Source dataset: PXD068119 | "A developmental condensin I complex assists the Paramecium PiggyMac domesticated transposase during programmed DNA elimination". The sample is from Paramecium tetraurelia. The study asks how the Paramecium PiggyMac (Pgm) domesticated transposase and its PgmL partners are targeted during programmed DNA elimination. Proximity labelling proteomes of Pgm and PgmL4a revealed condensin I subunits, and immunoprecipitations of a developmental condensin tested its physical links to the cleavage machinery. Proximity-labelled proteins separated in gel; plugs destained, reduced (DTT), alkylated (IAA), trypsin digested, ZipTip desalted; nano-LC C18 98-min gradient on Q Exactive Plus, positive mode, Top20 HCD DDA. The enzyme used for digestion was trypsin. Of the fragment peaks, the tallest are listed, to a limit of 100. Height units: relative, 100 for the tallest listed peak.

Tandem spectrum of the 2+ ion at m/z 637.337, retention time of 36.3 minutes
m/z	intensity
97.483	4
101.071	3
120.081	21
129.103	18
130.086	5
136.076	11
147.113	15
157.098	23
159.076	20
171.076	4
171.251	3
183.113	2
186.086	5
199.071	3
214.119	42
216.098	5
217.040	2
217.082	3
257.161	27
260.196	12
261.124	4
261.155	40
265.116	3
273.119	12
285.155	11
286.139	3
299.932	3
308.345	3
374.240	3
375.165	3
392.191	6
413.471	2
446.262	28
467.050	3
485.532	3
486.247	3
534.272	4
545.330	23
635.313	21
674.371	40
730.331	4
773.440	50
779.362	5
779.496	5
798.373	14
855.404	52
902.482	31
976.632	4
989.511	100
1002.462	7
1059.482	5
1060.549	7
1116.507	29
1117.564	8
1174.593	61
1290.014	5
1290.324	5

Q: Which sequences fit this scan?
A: VGGASEVEVGEIK (confident, 99%)

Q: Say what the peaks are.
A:
mz,ion
129.103,a2
130.086,y1-NH3
147.113,y1
157.098,b2
159.076,AS internal
186.086,GGA internal
199.071,SE-H2O internal
214.119,b3
216.098,GAS internal
217.082,SE internal
257.161,a4
260.196,y2
273.119,GGAS internal
285.155,b4
286.139,EVG internal
446.262,y4
545.330,y5
674.371,y6
773.440,y7
902.482,y8
989.511,y9
1060.549,y10
1117.564,y11
1174.593,y12

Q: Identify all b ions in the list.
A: b2, b3 and b4.

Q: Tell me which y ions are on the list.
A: y1, y2, y4, y5, y6, y7, y8, y9, y10, y11 and y12.